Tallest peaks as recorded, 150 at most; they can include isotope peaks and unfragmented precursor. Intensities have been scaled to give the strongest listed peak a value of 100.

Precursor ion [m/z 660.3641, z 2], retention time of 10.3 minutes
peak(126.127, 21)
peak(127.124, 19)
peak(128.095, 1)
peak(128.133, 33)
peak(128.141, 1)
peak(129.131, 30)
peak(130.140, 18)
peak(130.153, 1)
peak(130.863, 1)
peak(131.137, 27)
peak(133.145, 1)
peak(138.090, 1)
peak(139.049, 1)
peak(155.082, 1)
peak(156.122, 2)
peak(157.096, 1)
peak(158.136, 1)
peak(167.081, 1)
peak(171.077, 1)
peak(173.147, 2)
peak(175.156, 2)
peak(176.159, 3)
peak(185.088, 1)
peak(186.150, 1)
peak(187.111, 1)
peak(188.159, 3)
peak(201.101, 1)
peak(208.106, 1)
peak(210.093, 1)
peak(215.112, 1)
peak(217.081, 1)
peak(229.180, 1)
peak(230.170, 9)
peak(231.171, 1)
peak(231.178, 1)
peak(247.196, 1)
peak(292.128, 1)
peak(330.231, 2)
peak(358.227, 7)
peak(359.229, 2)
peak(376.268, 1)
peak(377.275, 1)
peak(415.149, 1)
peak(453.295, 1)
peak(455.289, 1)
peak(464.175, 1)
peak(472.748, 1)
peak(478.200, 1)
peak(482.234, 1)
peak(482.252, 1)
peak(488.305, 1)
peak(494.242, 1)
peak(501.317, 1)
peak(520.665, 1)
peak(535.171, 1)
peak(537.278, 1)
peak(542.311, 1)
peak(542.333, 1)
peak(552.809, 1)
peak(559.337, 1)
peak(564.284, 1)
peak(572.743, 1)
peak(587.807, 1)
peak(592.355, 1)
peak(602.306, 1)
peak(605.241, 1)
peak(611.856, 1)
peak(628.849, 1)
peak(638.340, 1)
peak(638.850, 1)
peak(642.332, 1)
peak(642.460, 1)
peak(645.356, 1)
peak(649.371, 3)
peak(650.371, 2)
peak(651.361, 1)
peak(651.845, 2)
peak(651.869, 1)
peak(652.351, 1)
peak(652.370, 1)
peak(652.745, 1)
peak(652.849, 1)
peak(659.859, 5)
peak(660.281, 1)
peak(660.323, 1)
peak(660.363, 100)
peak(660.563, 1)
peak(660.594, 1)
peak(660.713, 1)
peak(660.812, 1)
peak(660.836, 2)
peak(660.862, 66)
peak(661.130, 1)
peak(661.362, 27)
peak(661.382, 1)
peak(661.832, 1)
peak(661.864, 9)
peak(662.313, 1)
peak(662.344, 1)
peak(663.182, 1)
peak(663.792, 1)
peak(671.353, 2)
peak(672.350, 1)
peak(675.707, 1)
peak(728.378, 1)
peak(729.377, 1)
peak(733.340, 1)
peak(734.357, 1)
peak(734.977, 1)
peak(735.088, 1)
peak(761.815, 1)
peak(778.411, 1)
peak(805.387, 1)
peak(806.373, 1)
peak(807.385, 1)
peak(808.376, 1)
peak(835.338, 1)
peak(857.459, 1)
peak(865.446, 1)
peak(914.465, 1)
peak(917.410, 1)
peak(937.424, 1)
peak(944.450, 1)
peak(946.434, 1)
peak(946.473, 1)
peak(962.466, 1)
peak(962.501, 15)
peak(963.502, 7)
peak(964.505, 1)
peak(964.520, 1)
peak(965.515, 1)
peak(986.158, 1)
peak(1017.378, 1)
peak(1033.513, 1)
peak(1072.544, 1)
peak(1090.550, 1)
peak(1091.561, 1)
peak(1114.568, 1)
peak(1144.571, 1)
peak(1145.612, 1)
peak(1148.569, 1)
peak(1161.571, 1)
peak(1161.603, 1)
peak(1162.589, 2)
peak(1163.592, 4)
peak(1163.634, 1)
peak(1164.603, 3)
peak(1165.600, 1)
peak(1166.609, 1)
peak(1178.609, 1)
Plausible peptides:
1. (tmt)-QPSEGSEK(tmt) (confidence 98%)
Elemental formula: C50[13C]8H96N12[15N]2O20
Calculated mass: 1318.7134 Da
Error: +0.2 ppm
Protein match: VHS domain-containing protein (HaLaN_24278, A0A699ZTI5)
Neutral mass: 1318.714 Da
Order not shown by the fragments: S6-E7
Interpreted peaks: 126.127: reporter; 127.124: reporter; 128.133: reporter; 128.141: reporter; 129.131: reporter; 130.140: reporter; 131.137: reporter; 230.170: whole tag; 231.171: whole tag isotope; 330.231: a1+; 358.227: b1+; 359.229: b1+ isotope; 455.289: b2+; 472.748: y7-H2O++; 542.311: b3+; 592.355: y3+; 649.371: y4+; 650.371: y4+ isotope; 651.361: prec-H2O++; 651.845: prec-NH3++; 651.869: prec-H2O++ isotope; 652.351: prec-NH3++ isotope; 652.370: prec-H2O++ 2nd isotope; 652.849: prec-NH3++ 2nd isotope; 660.363: prec++; 671.353: b4+; 672.350: b4+ isotope; 728.378: b5+; 729.377: b5+ isotope; 778.411: y5+; 865.446: y6+; 944.450: b7+; 962.501: y7+; 963.502: y7+ isotope; 964.505: y7+ 2nd isotope; 965.515: y7+ 3rd isotope

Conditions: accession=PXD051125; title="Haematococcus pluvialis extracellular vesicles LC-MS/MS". Conditions of this sample: organism: Haematococcus pluvialis; material: extracellular vesicles from culture medium; treatment: high light (350 µmol/m2/s) and sodium acetate (45 mM) stress; extract: exosome protein extraction kit, tryptic peptides; method: TMT labelling, HPLC fractionation, LC-MS/MS. Digestion was done with trypsin.